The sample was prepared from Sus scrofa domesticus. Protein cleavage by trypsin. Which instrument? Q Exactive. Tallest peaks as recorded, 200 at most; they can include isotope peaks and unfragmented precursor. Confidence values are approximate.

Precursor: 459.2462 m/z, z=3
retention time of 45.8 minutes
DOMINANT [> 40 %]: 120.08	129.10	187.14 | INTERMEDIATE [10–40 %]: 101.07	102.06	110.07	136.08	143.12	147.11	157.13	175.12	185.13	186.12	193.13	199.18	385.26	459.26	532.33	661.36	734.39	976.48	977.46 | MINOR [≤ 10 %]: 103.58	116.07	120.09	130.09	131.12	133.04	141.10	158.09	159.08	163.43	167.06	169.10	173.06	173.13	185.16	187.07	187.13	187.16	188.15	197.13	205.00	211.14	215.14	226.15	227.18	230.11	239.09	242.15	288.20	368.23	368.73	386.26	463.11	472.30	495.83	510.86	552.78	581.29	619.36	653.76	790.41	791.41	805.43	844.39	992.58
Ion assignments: {"175.12": "y1", "288.20": "y2", "385.26": "y3", "193.13": "y3++", "532.33": "y4", "661.36": "y5", "790.41": "y6", "976.48": "y8", "552.78": "y9++", "581.29": "y10++", "215.14": "b2", "844.39": "b8", "158.09": "y1-NH3", "368.23": "y3-NH3", "197.13": "b2-H2O", "187.14": "a2", "186.12": "int GK", "187.07": "int GE", "211.14": "int PL", "102.06": "imm(E)", "120.08": "imm(F)", "187.13": "int GK isotope", "188.15": "a2 isotope", "386.26": "y3 isotope", "791.41": "y6 isotope"}
First choice: TLGKGEEEFPLR - almost certain, 99%
Calculated mass: 1374.7143 Da | Mass error: +1.8 ppm | Share of listed intensity explained: 52% | Bonds covered: 9 of 11 | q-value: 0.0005 | Protein's organism: Sus scrofa